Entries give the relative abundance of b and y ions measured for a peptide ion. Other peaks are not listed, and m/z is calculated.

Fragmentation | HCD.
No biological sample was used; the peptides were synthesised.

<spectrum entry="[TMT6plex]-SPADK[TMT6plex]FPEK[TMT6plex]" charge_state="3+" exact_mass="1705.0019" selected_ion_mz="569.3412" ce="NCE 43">
<mz>301.689 317.202 376.276 414.255 479.292 485.292 505.318 552.826 553.852 600.319 602.371 611.366 646.884 665.874 695.411 749.440 957.577</mz>
<intensity>40 729 529 10 170 70 170 130 420 579 999 50 40 40 290 230 20</intensity>
<annotation>"y3++" "b1" "y1" "b2" "b5++" "b3" "y2" "b6++" "y5++" "b4" "y3" "y6++" "y7++" "b8++" "y8++" "y4" "b5"</annotation>
</spectrum>

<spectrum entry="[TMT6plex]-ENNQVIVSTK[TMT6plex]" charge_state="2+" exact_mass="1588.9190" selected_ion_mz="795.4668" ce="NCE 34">
<mz>359.213 376.276 473.256 477.323 564.355 587.299 663.424 715.357 776.508 814.426 875.576 927.510 1003.635 1026.578 1113.610 1117.678 1214.658 1231.721</mz>
<intensity>490 509 270 380 999 310 689 699 729 879 370 589 80 400 80 60 40 80</intensity>
<annotation>"b1" "y1" "b2" "y2" "y3" "b3" "y4" "b4" "y5" "b5" "y6" "b6" "y7" "b7" "b8" "y8" "b9" "y9"</annotation>
</spectrum>

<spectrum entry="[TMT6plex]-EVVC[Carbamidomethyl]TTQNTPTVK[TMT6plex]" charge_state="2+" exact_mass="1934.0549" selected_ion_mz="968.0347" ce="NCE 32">
<mz>359.213 376.276 458.281 475.344 557.350 576.392 673.445 717.380 774.492 818.428 888.535 919.476 1016.594 1047.534 1117.641 1161.577 1262.625 1378.720 1460.725 1477.788 1559.794 1576.857</mz>
<intensity>410 719 529 170 529 20 999 240 220 190 220 150 110 180 160 200 280 250 70 120 100 60</intensity>
<annotation>"b1" "y1" "b2" "y2" "b3" "y3" "y4" "b4" "y5" "b5" "y6" "b6" "y7" "b7" "y8" "b8" "b9" "y10" "b11" "y11" "b12" "y12"</annotation>
</spectrum>

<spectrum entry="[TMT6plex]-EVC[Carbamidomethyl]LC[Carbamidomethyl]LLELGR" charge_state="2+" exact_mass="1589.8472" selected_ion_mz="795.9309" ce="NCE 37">
<mz>175.119 232.140 345.224 359.213 458.281 474.267 587.351 618.312 700.435 731.396 860.466 891.427 973.550 1004.511 1117.595 1133.581 1232.649 1246.637 1359.721 1416.743</mz>
<intensity>529 180 769 999 470 100 170 500 180 450 250 809 250 679 380 619 899 440 90 260</intensity>
<annotation>"y1" "y2" "y3" "b1" "b2" "y4" "y5" "b3" "y6" "b4" "y7" "b5" "y8" "b6" "b7" "y9" "y10" "b8" "b9" "b10"</annotation>
</spectrum>

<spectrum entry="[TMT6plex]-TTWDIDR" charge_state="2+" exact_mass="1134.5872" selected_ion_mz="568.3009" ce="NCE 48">
<mz>175.119 290.146 331.218 403.230 432.266 518.257 618.345 704.336 733.372 805.384</mz>
<intensity>999 70 180 340 160 30 40 20 230 20</intensity>
<annotation>"y1" "y2" "b1" "y3" "b2" "y4" "b3" "y5" "b4" "y6"</annotation>
</spectrum>

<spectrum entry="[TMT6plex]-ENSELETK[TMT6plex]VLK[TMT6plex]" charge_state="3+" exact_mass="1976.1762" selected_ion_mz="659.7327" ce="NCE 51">
<mz>359.213 376.276 473.256 473.347 489.360 523.871 560.288 588.428 689.330 695.385 802.414 931.457 945.686 1032.505 1046.734</mz>
<intensity>589 599 390 10 440 30 380 210 999 30 370 360 20 150 10</intensity>
<annotation>"b1" "y1" "b2" "y4++" "y2" "y5++" "b3" "y3" "b4" "b8++" "b5" "b6" "y4" "b7" "y5"</annotation>
</spectrum>

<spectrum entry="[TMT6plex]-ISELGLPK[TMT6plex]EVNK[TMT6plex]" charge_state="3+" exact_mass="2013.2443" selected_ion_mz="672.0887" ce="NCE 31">
<mz>343.254 586.874 672.413 713.440 728.469 729.434 836.506 842.518</mz>
<intensity>10 40 999 10 10 10 30 20</intensity>
<annotation>"b1" "y6++" "b4" "b9++" "y9++" "b5" "y11++" "b6"</annotation>
</spectrum>

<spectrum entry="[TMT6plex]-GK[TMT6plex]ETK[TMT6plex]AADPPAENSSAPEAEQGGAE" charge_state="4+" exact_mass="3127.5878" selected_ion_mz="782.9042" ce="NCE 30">
<mz>148.060 219.098 276.119 333.140 461.199 496.971 585.352 628.366 661.279 666.381 687.440 695.391 724.402 744.953 748.081 823.446 847.125 887.374 890.139 932.826 942.046 970.840 1042.583 1086.099 1121.618 1488.899</mz>
<intensity>120 100 30 90 60 529 20 70 20 150 20 140 300 999 559 220 130 80 150 40 50 30 20 30 170 20</intensity>
<annotation>"y1" "y2" "y3" "y4" "y5" "b8+++" "b11+++" "b12+++" "y7" "b13+++" "b7++" "b14+++" "b15+++" "b8++" "b16+++" "b18+++" "b19+++" "y9" "b20+++" "b21+++" "b12++" "b23+++" "b14++" "b15++" "b16++" "b8"</annotation>
</spectrum>

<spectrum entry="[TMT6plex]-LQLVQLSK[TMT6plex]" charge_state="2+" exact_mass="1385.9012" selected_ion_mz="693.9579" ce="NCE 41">
<mz>343.254 376.276 463.308 471.313 576.392 584.397 683.465 704.450 803.519 811.524 916.603 924.608 1011.640 1044.661</mz>
<intensity>579 300 490 999 390 699 480 460 310 430 190 160 60 160</intensity>
<annotation>"b1" "y1" "y2" "b2" "y3" "b3" "b4" "y4" "y5" "b5" "y6" "b6" "b7" "y7"</annotation>
</spectrum>

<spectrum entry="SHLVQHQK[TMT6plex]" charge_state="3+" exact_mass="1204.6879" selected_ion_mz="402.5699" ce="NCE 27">
<mz>225.098 321.200 338.182 351.688 376.276 385.230 415.717 434.764 437.251 491.306 504.334 565.309 641.393</mz>
<intensity>829 370 290 100 609 240 80 739 70 999 490 120 180</intensity>
<annotation>"b2" "y3++" "b3" "b6++" "y1" "y4++" "b7++" "y5++" "b4" "y6++" "y2" "b5" "y3"</annotation>
</spectrum>

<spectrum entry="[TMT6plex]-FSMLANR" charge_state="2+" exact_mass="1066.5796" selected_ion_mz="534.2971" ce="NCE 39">
<mz>175.119 289.162 360.199 377.239 464.271 473.283 595.311 604.324 691.356 708.395 779.432</mz>
<intensity>999 69 111 305 472 97 999 97 361 652 361</intensity>
<annotation>"y1" "y2" "y3" "b1" "b2" "y4" "b3" "y5" "y6" "b4" "b5"</annotation>
</spectrum>